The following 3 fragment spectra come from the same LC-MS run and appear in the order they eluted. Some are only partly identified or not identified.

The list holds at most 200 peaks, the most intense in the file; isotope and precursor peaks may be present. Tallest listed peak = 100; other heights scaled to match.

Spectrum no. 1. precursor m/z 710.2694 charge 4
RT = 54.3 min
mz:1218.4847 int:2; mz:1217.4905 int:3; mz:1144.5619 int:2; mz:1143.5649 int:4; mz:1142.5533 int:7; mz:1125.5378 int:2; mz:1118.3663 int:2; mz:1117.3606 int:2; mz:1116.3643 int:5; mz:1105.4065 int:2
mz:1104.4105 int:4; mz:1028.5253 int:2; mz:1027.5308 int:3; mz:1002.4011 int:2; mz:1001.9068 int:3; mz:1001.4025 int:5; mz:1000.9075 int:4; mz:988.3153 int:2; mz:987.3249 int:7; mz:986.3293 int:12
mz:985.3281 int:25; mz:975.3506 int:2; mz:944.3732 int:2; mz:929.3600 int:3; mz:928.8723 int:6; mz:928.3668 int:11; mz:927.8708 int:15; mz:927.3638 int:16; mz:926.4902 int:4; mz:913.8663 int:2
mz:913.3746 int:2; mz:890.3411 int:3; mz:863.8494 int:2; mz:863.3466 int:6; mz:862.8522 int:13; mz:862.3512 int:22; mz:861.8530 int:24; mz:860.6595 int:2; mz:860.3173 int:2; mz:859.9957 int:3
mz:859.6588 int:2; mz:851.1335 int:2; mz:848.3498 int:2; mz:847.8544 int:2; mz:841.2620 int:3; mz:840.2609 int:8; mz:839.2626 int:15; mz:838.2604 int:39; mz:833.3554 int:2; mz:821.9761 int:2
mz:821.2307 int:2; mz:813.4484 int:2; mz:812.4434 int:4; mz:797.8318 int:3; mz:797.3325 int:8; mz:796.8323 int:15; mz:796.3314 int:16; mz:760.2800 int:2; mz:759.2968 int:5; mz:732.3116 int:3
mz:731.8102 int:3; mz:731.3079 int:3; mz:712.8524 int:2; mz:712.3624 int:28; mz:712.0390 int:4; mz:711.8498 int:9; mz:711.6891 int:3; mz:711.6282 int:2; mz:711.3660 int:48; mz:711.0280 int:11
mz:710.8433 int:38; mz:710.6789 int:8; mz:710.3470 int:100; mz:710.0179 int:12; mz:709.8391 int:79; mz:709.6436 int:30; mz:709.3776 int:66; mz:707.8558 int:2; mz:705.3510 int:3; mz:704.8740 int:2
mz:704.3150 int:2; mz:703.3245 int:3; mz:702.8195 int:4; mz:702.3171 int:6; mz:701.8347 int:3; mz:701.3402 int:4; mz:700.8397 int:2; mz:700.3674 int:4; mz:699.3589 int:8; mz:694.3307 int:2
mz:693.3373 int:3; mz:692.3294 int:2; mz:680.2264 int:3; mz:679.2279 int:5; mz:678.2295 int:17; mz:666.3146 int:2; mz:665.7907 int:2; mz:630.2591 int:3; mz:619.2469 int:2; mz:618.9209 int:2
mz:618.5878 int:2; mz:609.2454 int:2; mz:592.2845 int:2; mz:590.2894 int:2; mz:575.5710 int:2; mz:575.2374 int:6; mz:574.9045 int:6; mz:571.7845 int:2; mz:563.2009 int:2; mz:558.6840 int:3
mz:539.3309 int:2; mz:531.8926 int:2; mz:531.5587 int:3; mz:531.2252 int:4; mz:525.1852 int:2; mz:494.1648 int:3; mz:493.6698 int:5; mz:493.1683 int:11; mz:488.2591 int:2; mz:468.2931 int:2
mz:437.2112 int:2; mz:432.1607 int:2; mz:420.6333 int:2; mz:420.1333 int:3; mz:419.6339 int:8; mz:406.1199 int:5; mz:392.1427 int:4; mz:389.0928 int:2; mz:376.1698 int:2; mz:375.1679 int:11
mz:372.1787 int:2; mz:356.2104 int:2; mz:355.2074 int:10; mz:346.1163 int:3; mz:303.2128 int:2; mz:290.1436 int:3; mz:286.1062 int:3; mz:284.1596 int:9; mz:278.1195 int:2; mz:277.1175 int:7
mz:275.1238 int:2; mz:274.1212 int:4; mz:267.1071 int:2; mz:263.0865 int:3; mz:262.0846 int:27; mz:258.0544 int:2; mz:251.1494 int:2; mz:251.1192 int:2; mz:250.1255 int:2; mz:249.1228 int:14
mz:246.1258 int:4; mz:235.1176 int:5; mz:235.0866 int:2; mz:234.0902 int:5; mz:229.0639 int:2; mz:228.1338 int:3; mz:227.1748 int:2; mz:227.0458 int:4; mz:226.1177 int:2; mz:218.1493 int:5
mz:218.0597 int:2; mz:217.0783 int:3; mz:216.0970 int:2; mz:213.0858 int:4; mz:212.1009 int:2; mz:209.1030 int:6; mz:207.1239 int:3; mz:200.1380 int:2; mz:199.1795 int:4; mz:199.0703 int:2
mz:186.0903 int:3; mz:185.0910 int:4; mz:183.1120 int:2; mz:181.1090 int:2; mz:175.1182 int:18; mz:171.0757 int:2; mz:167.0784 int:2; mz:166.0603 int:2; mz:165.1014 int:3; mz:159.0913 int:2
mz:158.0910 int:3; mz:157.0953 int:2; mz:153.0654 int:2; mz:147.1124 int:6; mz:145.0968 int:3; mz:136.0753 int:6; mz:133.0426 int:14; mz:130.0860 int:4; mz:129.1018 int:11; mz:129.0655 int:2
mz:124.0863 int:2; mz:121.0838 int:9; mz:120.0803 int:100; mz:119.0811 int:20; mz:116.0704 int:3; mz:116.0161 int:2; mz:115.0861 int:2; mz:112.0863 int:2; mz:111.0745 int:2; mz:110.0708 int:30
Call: TC[+57.0215]IIC[+57.0215]GQPHHEEEMMFC[+57.0215]DMC[+57.0215]D[-18.0106]R
Posterior probability: 70%
Alternatives: TC[+57.0215]IIC[+57.0215]GQPHHEEEMMFC[+57.0215]D[-18.0106]MC[+57.0215]DR (prob. 15%); none of these (prob. 15%)
The peaks do not settle the modification site.
Fragment ions for the leading candidate: 110.0708 H immonium, 111.0745 H immonium M+1, 112.0863 R-NH3 immonium, 120.0803 F immonium, 121.0838 F immonium M+1, 133.0426 C(cam) immonium, 158.0910 y_1-NH3, 175.1182 y_1, 199.1795 int II-CO, 207.1239 int PH-CO, 218.0597 int C[+57.0215]G, 226.1177 int QP, 227.1748 int II, 234.0902 a_2, 235.1176 int PH, 246.1258 int C[+57.0215]I-CO, 258.0544 int C[+57.0215]D[-18.0106], 262.0846 b_2, 263.0865 int MM, 267.1071 int HE, 274.1212 int C[+57.0215]I, 275.1238 int HH, 346.1163 int C[+57.0215]GQ, 372.1787 int PHH, 375.1679 b_3, 376.1698 b_3 M+1, 389.0928 int MC[+57.0215]D[-18.0106], 419.6339 y_6++, 420.1333 y_6++ M+1, 420.6333 y_6++ M+2, 432.1607 y_3, 493.1683 y_7++, 493.6698 y_7++ M+1, 531.2252 b_13+++, 531.5587 b_13+++ M+1, 531.8926 b_13+++ M+2, 558.6840 y_8++, 563.2009 y_4, 574.9045 b_14+++, 575.2374 b_14+++ M+1, 575.5710 b_14+++ M+2, 618.5878 b_15+++, 618.9209 b_15+++ M+1, 630.2591 int PHHEE, 678.2295 y_5, 679.2279 y_5 M+1, 680.2264 y_5 M+2, 731.8102 b_12++, 732.3116 b_12++ M+1, 759.2968 b_18+++, 796.3314 b_13++, 796.8323 b_13++ M+1, 797.3325 b_13++ M+2, 797.8318 b_13++ M+3, 821.2307 y_6-NH3, 821.9761 y_19+++, 833.3554 b_7, 838.2604 y_6, 839.2626 y_6 M+1, 840.2609 y_6 M+2, 841.2620 y_6 M+3, 859.6588 y_20+++, 859.9957 y_20+++ M+1, 861.8530 b_14++, 862.3512 b_14++ M+1, 862.8522 b_14++ M+2, 863.3466 b_14++ M+3, 927.3638 b_15++, 927.8708 b_15++ M+1, 928.3668 b_15++ M+2, 928.8723 b_15++ M+3, 985.3281 y_7, 986.3293 y_7 M+1, 987.3249 y_7 M+2, 1000.9075 b_16++, 1001.4025 b_16++ M+1, 1001.9068 b_16++ M+2, 1002.4011 b_16++ M+3, 1116.3643 y_8, 1117.3606 y_8 M+1, 1118.3663 y_8 M+2

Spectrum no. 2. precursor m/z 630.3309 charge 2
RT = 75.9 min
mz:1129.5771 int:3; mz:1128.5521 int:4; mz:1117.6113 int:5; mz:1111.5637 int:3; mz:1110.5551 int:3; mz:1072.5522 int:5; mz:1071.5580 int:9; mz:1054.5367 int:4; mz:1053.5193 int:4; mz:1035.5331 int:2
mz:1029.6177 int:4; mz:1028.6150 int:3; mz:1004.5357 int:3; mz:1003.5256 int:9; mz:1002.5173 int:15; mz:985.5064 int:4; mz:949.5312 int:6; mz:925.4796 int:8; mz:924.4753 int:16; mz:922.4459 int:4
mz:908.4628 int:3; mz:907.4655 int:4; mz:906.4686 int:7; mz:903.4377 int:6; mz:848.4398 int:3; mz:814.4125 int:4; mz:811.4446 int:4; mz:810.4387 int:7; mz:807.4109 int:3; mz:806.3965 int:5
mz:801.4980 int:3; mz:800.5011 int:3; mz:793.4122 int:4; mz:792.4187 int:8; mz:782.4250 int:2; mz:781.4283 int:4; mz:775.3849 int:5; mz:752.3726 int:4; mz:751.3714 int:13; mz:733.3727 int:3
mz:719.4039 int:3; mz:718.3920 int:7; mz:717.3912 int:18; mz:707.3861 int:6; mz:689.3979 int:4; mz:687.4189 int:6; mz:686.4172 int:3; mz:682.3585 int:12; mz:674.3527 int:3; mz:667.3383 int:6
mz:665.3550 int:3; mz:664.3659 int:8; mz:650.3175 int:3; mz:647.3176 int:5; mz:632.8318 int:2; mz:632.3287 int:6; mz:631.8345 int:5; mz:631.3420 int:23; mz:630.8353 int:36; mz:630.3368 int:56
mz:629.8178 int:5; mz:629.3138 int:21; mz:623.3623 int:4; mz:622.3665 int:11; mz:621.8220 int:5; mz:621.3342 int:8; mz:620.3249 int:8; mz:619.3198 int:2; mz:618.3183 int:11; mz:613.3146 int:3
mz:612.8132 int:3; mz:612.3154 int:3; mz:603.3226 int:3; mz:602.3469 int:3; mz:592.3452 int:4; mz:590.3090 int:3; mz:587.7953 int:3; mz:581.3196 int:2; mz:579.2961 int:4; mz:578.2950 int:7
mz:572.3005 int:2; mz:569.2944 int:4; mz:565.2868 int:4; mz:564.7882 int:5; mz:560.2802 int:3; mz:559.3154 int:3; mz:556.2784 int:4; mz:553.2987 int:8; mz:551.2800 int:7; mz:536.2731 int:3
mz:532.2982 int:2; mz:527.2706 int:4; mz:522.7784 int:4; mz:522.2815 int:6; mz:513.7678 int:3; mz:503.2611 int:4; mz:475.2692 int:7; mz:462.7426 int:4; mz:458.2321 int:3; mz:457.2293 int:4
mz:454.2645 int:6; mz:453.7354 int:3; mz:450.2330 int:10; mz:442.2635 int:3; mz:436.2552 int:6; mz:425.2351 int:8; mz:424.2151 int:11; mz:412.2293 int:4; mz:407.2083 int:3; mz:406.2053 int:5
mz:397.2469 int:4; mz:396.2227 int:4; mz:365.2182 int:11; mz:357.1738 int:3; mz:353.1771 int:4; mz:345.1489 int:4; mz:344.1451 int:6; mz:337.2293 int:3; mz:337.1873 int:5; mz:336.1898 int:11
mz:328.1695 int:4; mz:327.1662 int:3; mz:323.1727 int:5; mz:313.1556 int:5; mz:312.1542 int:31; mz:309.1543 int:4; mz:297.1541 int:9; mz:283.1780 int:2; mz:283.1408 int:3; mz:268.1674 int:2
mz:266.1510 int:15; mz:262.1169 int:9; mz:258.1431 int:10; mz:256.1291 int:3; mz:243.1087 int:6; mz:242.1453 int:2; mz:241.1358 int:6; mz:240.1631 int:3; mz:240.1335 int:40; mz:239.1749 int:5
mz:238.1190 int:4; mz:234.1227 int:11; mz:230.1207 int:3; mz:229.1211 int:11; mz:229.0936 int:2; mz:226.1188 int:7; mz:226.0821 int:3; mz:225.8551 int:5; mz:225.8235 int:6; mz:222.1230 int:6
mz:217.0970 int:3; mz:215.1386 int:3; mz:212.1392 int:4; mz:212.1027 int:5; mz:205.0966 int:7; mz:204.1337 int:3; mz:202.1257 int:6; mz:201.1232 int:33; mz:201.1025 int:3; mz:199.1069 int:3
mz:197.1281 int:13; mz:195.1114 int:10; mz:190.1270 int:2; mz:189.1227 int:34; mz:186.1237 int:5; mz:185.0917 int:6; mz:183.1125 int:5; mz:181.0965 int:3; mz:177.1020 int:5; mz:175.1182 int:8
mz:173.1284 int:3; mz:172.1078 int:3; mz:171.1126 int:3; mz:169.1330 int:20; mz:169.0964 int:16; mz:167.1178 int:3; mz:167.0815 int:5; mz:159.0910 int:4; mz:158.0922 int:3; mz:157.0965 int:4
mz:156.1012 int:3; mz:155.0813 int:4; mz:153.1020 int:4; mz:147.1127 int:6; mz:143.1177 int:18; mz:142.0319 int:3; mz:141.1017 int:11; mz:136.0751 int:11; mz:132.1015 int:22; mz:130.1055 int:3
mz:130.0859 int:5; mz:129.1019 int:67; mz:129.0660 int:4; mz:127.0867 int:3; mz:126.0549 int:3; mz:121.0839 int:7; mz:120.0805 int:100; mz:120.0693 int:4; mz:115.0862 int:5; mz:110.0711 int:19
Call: EKPVDLQNFGL
Posterior probability: 99%
Alternatives: -
Fragment ions: 120.0805 F immonium, 121.0839 F immonium M+1, 132.1015 y_1, 171.1126 y_2-H2O, 189.1227 y_2, 190.1270 y_2 M+1, 240.1335 b_2-H2O, 241.1358 b_2-H2O M+1, 258.1431 b_2, 312.1542 int PVD, 313.1556 int PVD M+1, 336.1898 y_3, 337.1873 b_3-H2O, 357.1738 int DLQ, 425.2351 int PVDL, 436.2552 b_4-H2O, 450.2330 y_4, 453.7354 b_8-H2O++, 454.2645 b_4, 462.7426 b_8++, 503.2611 int LQNF, 527.2706 b_9-H2O++, 536.2731 b_9++, 551.2800 b_5-H2O, 553.2987 int PVDLQ, 556.2784 b_10-NH3++, 564.7882 b_10++, 565.2868 b_10++ M+1, 569.2944 b_5, 578.2950 y_5, 579.2961 y_5 M+1, 621.8220 p-NH3++, 630.3368 p++, 630.8353 p++ M+1, 631.3420 p++ M+2, 664.3659 b_6-H2O, 665.3550 b_6-NH3, 667.3383 int PVDLQN, 674.3527 y_6-NH3, 792.4187 b_7-H2O, 793.4122 b_7-NH3, 806.3965 y_7, 810.4387 b_7, 811.4446 b_7 M+1, 906.4686 b_8-H2O, 907.4655 b_8-H2O M+1, 908.4628 b_8-H2O M+2, 924.4753 b_8, 925.4796 b_8 M+1, 985.5064 y_9-NH3, 1002.5173 y_9, 1003.5256 y_9 M+1, 1004.5357 y_9 M+2, 1053.5193 b_9-H2O, 1054.5367 b_9-NH3, 1071.5580 b_9, 1072.5522 b_9 M+1, 1110.5551 b_10-H2O, 1111.5637 b_10-H2O M+1, 1128.5521 b_10

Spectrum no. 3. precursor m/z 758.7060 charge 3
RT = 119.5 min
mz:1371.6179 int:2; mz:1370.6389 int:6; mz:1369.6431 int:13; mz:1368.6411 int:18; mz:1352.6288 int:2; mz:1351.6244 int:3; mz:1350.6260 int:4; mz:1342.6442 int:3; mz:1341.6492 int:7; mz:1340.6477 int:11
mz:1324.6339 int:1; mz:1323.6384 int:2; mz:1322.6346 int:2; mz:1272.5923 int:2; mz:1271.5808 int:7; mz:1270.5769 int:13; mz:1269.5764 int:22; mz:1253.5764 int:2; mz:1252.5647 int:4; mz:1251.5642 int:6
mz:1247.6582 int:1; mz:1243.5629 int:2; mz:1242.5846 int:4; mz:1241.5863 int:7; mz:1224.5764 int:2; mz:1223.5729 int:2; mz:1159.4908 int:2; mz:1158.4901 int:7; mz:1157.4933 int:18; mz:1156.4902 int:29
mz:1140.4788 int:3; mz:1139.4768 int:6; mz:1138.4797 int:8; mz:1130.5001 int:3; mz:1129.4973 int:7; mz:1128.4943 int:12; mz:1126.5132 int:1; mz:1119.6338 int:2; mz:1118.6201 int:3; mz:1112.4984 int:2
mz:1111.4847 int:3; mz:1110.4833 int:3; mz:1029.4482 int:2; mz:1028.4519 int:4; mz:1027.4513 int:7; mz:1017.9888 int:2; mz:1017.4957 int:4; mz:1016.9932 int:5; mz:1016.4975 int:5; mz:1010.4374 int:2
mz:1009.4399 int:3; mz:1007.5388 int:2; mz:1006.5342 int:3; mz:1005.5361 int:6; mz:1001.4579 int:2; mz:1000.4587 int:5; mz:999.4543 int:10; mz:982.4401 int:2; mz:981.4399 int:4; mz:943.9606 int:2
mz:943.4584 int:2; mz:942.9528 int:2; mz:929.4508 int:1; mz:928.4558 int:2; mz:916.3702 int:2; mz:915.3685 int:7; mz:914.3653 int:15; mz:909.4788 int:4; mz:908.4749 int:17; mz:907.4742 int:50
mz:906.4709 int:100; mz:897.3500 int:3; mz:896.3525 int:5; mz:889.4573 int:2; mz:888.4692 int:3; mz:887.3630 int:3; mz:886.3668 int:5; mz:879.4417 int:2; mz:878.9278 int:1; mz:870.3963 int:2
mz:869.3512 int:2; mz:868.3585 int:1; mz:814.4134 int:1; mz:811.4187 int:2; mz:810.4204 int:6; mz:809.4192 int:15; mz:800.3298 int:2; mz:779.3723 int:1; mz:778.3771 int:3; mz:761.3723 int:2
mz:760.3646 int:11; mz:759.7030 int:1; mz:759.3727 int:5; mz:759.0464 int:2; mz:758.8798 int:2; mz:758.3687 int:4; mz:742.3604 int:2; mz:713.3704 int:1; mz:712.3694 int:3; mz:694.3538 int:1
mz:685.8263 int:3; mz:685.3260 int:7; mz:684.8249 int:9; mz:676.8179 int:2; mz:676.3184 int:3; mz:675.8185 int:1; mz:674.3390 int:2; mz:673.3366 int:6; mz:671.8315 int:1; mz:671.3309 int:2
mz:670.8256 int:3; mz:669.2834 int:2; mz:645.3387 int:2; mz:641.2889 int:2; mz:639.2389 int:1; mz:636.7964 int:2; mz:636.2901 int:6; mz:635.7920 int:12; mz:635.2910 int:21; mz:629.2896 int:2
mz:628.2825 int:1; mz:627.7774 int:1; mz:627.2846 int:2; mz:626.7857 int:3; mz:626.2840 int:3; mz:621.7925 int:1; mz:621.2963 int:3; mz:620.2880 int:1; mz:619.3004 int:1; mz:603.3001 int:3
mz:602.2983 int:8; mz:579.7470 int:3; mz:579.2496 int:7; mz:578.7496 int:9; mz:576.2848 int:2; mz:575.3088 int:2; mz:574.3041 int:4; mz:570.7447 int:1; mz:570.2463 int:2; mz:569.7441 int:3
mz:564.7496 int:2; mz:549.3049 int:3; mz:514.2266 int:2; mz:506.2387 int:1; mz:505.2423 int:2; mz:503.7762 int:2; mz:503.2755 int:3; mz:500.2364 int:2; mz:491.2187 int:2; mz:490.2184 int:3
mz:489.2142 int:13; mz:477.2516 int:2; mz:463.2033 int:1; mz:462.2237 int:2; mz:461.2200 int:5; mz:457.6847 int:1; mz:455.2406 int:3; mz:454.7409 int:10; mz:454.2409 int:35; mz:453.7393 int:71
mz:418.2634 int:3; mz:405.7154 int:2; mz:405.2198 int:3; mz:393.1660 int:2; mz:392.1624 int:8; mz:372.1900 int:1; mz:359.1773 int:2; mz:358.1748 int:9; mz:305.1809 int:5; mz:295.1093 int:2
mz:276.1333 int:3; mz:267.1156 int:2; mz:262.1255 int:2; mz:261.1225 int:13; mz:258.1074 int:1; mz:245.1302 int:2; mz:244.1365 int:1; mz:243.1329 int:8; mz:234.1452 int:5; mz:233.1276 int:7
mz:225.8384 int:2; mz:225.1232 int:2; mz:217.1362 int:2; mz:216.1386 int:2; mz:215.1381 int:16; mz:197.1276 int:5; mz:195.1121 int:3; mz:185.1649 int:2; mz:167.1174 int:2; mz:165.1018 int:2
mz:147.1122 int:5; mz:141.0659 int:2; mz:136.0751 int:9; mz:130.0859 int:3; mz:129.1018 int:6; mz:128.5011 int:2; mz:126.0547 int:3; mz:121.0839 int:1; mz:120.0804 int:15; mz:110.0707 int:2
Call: ELFQEMNIELVPPYMIASK with a sodium ion in place of a proton (+21.982 Da) (unlocalised)
Posterior probability: 90%
Alternatives: -
Fragment ions: 120.0804 F immonium, 121.0839 F immonium M+1, 129.1018 y_1-H2O, 130.0859 y_1-NH3, 136.0751 Y immonium, 147.1122 y_1, 167.1174 int PP-CO, 195.1121 int PP, 197.1276 int VP, 215.1381 a_2, 217.1362 int MI-CO, 225.1232 b_2-H2O, 233.1276 int PY-CO, 234.1452 y_2, 243.1329 b_2, 244.1365 b_2 M+1, 245.1302 int MI, 261.1225 int PY, 262.1255 int PY M+1, 267.1156 int YM-CO, 276.1333 int FQ, 295.1093 int YM, 305.1809 y_3, 358.1748 int PPY, 359.1773 int PPY M+1, 372.1900 b_3-H2O, 392.1624 int PYM, 393.1660 int PYM M+1, 418.2634 y_4, 453.7393 y_8++, 454.2409 y_8++ M+1, 454.7409 y_8++ M+2, 455.2406 y_8++ M+3, 489.2142 int PPYM, 490.2184 int PPYM M+1, 491.2187 int PPYM M+2, 503.2755 y_9++, 503.7762 y_9++ M+1, 505.2423 int PYMI, 549.3049 y_5, 576.2848 int PYMIA, 602.2983 int PPYMI, 603.3001 int PPYMI M+1, 641.2889 a_5, 669.2834 b_5, 673.3366 int PPYMIA, 674.3390 int PPYMIA M+1, 694.3538 y_6-H2O, 712.3694 y_6, 713.3704 y_6 M+1, 800.3298 b_6, 809.4192 y_7, 810.4204 y_7 M+1, 811.4187 y_7 M+2, 878.9278 y_15++, 886.3668 a_7, 887.3630 a_7 M+1, 888.4692 y_8-H2O, 896.3525 b_7-H2O, 897.3500 b_7-H2O M+1, 906.4709 y_8, 907.4742 y_8 M+1, 908.4749 y_8 M+2, 909.4788 y_8 M+3, 914.3653 b_7, 915.3685 b_7 M+1, 916.3702 b_7 M+2, 942.9528 y_16++, 943.4584 y_16++ M+1, 943.9606 y_16++ M+2, 999.4543 a_8, 1000.4587 a_8 M+1, 1001.4579 a_8 M+2, 1005.5361 y_9, 1006.5342 y_9 M+1, 1007.5388 y_9 M+2, 1009.4399 b_8-H2O, 1010.4374 b_8-H2O M+1, 1016.4975 y_17++, 1016.9932 y_17++ M+1, 1017.4957 y_17++ M+2, 1017.9888 y_17++ M+3, 1027.4513 b_8, 1028.4519 b_8 M+1, 1029.4482 b_8 M+2, 1118.6201 y_10, 1128.4943 a_9, 1129.4973 a_9 M+1, 1130.5001 a_9 M+2, 1138.4797 b_9-H2O, 1139.4768 b_9-H2O M+1, 1140.4788 b_9-H2O M+2, 1156.4902 b_9, 1157.4933 b_9 M+1, 1158.4901 b_9 M+2, 1159.4908 b_9 M+3, 1241.5863 a_10, 1242.5846 a_10 M+1, 1247.6582 y_11, 1251.5642 b_10-H2O, 1252.5647 b_10-H2O M+1, 1253.5764 b_10-H2O M+2, 1269.5764 b_10, 1270.5769 b_10 M+1, 1271.5808 b_10 M+2, 1272.5923 b_10 M+3, 1340.6477 a_11, 1341.6492 a_11 M+1, 1342.6442 a_11 M+2, 1350.6260 b_11-H2O, 1351.6244 b_11-H2O M+1, 1352.6288 b_11-H2O M+2, 1368.6411 b_11, 1369.6431 b_11 M+1, 1370.6389 b_11 M+2

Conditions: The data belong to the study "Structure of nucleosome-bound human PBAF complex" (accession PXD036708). Material from Homo sapiens was analysed. Structural study of the recombinant 13-subunit human PBAF chromatin remodeling complex bound to an in vitro acetylated nucleosome in the ADP-BeF3 state. Cross-linking mass spectrometry of the PBAF-nucleosome complex supported cryo-EM model building; the three runs are repeat injections of one cross-linked sample. PBAF (expressed in Expi293F cells) mixed 1:1 with acetylated nucleosome plus ADP-BeF3, cross-linked with DSS, acetone precipitated, reduced, alkylated, trypsin digested, C18 desalted; EASY-nLC, Q Exactive DDA, pLink2 analysis. Conditions of this sample: strain: Expi293F; material: purified recombinant PBAF complex bound to acetylated nucleosome; treatment: DSS cross-linking with ADP-BeF3. Proteolysis: trypsin. Data were collected with HCD fragmentation on Q Exactive.